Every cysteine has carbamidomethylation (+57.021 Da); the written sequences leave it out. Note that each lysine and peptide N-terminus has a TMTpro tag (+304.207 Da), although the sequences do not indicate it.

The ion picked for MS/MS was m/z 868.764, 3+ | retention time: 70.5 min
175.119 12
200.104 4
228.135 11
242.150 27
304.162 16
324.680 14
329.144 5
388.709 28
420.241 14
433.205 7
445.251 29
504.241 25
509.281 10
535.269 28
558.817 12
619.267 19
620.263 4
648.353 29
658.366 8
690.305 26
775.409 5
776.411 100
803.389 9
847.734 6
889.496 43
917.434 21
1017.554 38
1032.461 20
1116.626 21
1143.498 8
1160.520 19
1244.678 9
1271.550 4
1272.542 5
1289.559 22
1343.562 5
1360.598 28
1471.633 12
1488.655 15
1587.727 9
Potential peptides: {"N[Deamidated]DLQLQVQAEQDNLADAEER": "99%"}
Modifications: deamidation on N1; Theoretical neutral mass: 2603.2636 Da; Intensity explained: 85%; Cleavages seen: 19 of 19; Organism: Homo sapiens; Neutral mass: 2603.270 Da; Residues whose order the peaks leave open: none
Interpreted peaks: 776.411 (b4) | 889.496 (b5) | 1017.554 (b6) | 648.353 (b3) | 1360.598 (y12) | 535.269 (b2) | 242.150 (int LQ) | 690.305 (y6) | 504.241 (y4) | 1289.559 (y11) | 917.434 (y8) | 1116.626 (b7) | 1032.461 (y9) | 1160.520 (y10) | 619.267 (y5) | 304.162 (y2) | 1488.655 (y13) | 420.241 (b1) | 1471.633 (y13-NH3) | 175.119 (y1) | 228.135 (int QV) | 803.389 (y7) | 1244.678 (b8) | 1587.727 (y14) | 1143.498 (y10-NH3) | 433.205 (y3) | 1272.542 (y11-NH3) | 1343.562 (y12-NH3) | 329.144 (int QAE) | 200.104 (int QA) | 620.263 (y5 M+1) | 1271.550 (y11-H2O)

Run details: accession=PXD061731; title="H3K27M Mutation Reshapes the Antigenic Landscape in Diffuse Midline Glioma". Source species: Homo sapiens. Sample conditions: strain: BT245; material: cells; genotype: H3K27M mutant (parental); health: diffuse midline glioma, H3K27-altered; treatment: untreated; medium: tumour stem medium; extract: HLA class I immunoprecipitation (W6/32). Protease: trypsin. MS/MS on Orbitrap Exploris 480, fragmentation by HCD.